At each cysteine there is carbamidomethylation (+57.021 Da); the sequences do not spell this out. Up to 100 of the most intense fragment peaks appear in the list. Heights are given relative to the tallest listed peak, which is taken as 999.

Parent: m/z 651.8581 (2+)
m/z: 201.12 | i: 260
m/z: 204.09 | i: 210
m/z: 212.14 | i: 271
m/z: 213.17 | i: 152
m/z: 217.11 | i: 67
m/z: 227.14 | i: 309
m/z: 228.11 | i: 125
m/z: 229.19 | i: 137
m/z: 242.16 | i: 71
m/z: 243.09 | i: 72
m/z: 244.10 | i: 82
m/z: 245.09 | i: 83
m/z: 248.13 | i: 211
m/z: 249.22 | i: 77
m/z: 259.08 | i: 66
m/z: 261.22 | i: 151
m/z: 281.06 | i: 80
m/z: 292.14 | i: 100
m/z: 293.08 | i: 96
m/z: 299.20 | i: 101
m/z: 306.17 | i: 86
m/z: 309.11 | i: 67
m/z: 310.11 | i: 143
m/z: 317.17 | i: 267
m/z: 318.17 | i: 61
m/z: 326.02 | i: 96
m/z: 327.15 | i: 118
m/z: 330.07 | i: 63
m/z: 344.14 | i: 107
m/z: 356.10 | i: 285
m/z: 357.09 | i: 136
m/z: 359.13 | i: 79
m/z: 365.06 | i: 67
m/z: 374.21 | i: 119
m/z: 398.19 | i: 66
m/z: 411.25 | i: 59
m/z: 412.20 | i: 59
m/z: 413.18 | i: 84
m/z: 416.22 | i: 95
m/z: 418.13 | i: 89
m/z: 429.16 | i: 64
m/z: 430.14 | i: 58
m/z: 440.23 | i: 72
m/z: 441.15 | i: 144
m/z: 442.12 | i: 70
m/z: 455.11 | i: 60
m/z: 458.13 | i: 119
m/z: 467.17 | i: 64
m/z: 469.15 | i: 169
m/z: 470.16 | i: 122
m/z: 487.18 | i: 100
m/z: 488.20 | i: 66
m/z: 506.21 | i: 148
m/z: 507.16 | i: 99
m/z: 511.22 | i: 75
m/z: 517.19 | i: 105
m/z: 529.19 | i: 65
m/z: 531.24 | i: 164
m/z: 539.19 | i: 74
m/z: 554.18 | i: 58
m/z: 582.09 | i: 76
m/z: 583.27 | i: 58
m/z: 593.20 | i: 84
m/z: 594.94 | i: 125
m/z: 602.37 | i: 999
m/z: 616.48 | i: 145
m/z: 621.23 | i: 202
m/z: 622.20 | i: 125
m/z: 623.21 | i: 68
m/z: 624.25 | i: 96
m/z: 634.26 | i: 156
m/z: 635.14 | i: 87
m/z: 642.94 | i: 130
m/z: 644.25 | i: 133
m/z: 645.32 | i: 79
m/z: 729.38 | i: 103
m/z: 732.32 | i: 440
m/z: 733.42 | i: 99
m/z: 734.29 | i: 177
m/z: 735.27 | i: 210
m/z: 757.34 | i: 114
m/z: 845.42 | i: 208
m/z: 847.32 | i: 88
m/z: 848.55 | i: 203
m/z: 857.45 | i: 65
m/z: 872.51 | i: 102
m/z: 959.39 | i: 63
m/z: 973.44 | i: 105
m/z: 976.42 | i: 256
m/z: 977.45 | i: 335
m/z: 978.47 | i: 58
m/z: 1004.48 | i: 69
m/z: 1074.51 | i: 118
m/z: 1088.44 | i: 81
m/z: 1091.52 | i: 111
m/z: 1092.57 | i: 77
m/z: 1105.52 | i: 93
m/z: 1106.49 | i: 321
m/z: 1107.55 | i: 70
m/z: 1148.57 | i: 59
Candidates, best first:
1. GPGSFQIELLNK: 0.90
Modifications: none | Formula: C59H95N15O18 | Monoisotopic mass: 1301.6980 Da | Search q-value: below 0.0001 | Stretches of unproven order: G1-P2, N11-K12
Peak labels: {"b3": 212.14, "y2": 261.22, "b4-H2O": 281.06, "b4": 299.20, "y3": 374.21, "y4": 487.18, "y5": 616.48, "precursor-H2O 2+": 642.94, "y6": 729.38, "y7": 857.45, "y8": 1004.48, "y9": 1091.52, "y9 isotope": 1092.57, "y10": 1148.57}

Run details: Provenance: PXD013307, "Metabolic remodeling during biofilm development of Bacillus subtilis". Source organism: Bacillus subtilis subsp. subtilis NCIB 3610 = ATCC 6051 = DSM 10. Sample details: strain: NCIB 3610; material: pellicle biofilm cells; time: 28 h. The sample was digested using trypsin. Peptides were fragmented with HCD. MS2 resolution: low (0.5 m/z tolerance).